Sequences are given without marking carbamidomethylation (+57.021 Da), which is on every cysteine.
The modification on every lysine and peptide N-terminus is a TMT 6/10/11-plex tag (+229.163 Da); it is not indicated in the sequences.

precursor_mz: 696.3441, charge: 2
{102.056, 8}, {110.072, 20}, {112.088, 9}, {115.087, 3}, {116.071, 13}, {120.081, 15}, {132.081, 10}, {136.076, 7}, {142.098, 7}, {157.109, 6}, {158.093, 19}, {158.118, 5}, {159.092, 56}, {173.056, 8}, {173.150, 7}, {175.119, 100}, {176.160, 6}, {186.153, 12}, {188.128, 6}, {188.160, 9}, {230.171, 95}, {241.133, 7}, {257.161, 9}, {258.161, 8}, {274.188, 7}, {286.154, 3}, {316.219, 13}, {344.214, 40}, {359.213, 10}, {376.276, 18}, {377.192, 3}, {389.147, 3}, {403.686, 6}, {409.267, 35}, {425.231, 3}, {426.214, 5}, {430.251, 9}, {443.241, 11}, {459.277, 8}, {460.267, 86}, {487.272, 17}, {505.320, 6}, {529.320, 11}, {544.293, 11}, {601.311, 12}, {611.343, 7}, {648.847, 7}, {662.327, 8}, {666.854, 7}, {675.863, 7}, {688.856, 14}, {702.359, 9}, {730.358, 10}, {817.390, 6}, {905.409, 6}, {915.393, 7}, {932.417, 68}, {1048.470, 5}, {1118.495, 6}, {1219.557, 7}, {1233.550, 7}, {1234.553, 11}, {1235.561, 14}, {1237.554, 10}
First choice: NE[Methyl]GGESDWVR, 90%
Modified residues: methylation on E2
Mass error: +4.1 ppm
Explained intensity: 66%
Cleavages seen: 9 of 9
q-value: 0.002
Protein match: Titin (Ttn, A2ASS6)
Residues: 19968-19977
Observed mass: 1390.674 Da
Order not shown by the fragments: none
Assigned peaks:
{102.056, 8} "immonium E", {110.072, 20} "?", {112.088, 9} "immonium R-17", {115.087, 3} "?", {116.071, 13} "?", {120.081, 15} "?", {132.081, 10} "?", {136.076, 7} "?", {142.098, 7} "?", {157.109, 6} "y1-18", {158.093, 19} "y1-17", {158.118, 5} "?", {159.092, 56} "immonium W", {173.056, 8} "?", {173.150, 7} "?", {175.119, 100} "y1", {176.160, 6} "?", {186.153, 12} "?", {188.128, 6} "?", {188.160, 9} "?", {230.171, 95} "whole tag", {241.133, 7} "?", {257.161, 9} "y2-17", {258.161, 8} "internal WV-28", {274.188, 7} "y2", {286.154, 3} "internal WV", {316.219, 13} "a1", {344.214, 40} "b1", {359.213, 10} "?", {376.276, 18} "?", {377.192, 3} "?", {389.147, 3} "internal SDW", {403.686, 6} "?", {409.267, 35} "?", {425.231, 3} "?", {426.214, 5} "?", {430.251, 9} "?", {443.241, 11} "y3-17", {459.277, 8} "a2", {460.267, 86} "y3", {487.272, 17} "b2", {505.320, 6} "?", {529.320, 11} "?", {544.293, 11} "b3", {601.311, 12} "b4", {611.343, 7} "?", {648.847, 7} "?", {662.327, 8} "y5", {666.854, 7} "?", {675.863, 7} "?", {688.856, 14} "?", {702.359, 9} "a5", {730.358, 10} "b5", {817.390, 6} "b6", {905.409, 6} "y8", {915.393, 7} "b7-17", {932.417, 68} "b7", {1048.470, 5} "y9", {1118.495, 6} "b8", {1219.557, 7} "?", {1233.550, 7} "?", {1234.553, 11} "?", {1235.561, 14} "?", {1237.554, 10} "?"

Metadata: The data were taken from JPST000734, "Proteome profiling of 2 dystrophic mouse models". In terms of species, the sample is from Mus musculus. Sample details: strain: C57BL/6 background; material: tibialis anterior muscle; health: mixed: healthy and Duchenne muscular dystrophy models; time: 80 weeks of age; multiplexed genotypes: wild type, mdx, mdx52 (3 mice each); fraction: IEF fraction 39. Proteins were cut into peptides with trypsin. Instrument used: Q Exactive. Fragmentation used: HCD.